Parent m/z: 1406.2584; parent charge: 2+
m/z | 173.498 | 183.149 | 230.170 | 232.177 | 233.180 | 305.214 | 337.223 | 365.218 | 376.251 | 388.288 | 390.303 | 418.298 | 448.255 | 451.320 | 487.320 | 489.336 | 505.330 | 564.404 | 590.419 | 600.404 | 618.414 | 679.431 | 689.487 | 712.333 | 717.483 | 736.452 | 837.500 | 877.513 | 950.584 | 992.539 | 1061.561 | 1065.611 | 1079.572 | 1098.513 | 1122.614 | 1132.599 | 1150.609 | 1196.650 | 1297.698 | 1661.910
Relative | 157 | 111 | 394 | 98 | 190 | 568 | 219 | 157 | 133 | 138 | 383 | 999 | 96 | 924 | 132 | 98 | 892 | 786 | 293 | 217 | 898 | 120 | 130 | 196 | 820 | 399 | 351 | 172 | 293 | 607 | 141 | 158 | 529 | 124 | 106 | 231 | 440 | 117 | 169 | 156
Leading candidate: (tmtpro)-LSLVC(cam)DSAPGPITMDLTGDLK(tmtpro)
Probability: 99%
Explained intensity: 85% | Bond coverage: 17 of 20 | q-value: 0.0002 | Protein: Rho GDP dissociation inhibitor beta (Arhgdib, A0A8I5ZXI2) | Taxon: Rattus norvegicus | Precursor neutral mass: 2810.502 Da
Explained peaks:
y1: 451.320
y2: 564.404
y3: 679.431
y4: 736.452
y5: 837.500
y6: 950.584
y7: 1065.611
y8: 1196.650
y9: 1297.698
y13: 1661.910
b1: 418.298
b2: 505.330
b3: 618.414
b4: 717.483
b5: 877.513
b6: 992.539
b7: 1079.572
b8: 1150.609
b2-H2O: 487.320
b3-H2O: 600.404
b7-H2O: 1061.561
b8-H2O: 1132.599
a1: 390.303
a3: 590.419
a4: 689.487
a8: 1122.614
int(PGPI): 365.218
tag ion: 305.214

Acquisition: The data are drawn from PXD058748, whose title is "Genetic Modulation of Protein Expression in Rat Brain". Sample source (organism): Rattus norvegicus. Proteolytic enzyme: trypsin. For these measurements the instrument was Orbitrap Fusion and fragmentation was done by HCD.